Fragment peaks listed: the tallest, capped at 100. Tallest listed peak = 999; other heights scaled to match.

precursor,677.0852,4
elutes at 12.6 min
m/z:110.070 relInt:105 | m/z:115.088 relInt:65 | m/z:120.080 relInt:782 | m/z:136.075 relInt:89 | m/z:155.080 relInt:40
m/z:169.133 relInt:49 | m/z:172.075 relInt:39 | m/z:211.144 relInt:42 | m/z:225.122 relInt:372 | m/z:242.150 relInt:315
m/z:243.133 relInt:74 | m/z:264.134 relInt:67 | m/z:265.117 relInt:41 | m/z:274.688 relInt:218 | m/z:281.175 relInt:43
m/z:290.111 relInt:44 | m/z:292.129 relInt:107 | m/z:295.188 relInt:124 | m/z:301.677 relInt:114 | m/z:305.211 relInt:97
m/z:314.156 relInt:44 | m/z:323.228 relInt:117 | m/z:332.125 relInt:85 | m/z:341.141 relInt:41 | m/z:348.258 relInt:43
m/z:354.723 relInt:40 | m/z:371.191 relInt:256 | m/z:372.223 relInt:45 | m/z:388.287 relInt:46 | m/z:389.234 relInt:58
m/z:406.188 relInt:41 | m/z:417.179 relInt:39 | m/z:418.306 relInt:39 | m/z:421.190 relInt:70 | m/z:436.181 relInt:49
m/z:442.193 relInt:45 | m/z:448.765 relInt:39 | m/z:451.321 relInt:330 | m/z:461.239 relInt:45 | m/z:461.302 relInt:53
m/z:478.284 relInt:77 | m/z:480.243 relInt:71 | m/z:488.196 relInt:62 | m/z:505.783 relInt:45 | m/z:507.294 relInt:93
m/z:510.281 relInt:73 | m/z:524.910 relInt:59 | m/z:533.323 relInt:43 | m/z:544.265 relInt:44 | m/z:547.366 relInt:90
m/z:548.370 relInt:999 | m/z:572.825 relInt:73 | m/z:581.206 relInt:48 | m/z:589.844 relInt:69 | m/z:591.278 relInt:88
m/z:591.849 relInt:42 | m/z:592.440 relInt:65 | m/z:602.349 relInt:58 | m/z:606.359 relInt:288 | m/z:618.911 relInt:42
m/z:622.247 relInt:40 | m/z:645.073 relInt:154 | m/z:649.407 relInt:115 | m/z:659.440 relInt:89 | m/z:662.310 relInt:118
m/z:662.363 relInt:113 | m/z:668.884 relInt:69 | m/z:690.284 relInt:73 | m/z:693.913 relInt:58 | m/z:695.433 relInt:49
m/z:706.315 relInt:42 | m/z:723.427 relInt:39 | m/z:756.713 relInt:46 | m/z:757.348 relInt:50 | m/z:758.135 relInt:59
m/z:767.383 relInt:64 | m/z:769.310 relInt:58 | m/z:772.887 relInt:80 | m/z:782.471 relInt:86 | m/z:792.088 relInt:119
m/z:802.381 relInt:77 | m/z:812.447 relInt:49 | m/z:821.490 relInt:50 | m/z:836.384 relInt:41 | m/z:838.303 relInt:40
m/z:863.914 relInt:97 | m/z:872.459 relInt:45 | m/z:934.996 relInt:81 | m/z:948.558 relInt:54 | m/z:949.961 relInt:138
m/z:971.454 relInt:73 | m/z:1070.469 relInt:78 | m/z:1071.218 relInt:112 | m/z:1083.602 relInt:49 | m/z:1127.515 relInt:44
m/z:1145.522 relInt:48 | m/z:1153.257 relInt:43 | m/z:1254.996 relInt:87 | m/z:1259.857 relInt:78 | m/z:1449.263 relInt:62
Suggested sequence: [Acetyl]-SLQYGAEETPLAGSYGAADSFPK[TMTpro] 90%
Formula: C115[13C]7H182N26[15N]2O41
Error: -2.8 ppm
Cleavages seen: 8 of 22
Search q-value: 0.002
Protein match: Ras-related GTP-binding protein C (RRAGC, Q9HB90)
Protein positions: 2-24
Species: Homo sapiens
Neutral mass: 2704.312 Da
Stretches of unproven order: S1-L2, Y4-G5, E7-D19
Fragment annotation: 120.080: imm F; 136.075: imm Y; 225.122: b2-H2O; 242.150: int. LAG; 243.133: b2; 274.688: y2²⁺; 292.129: int. YGA; 305.211: cleaved tag; 371.191: b3; 451.321: y1; 548.370: y2; 591.278: b5; 662.310: b6; 695.433: y3; 782.471: y4

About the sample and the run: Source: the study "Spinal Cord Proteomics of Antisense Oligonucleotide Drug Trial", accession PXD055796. Organism: Homo sapiens. Proteolysis was carried out with trypsin. Mass spectrometer Orbitrap Astral, fragmentation HCD.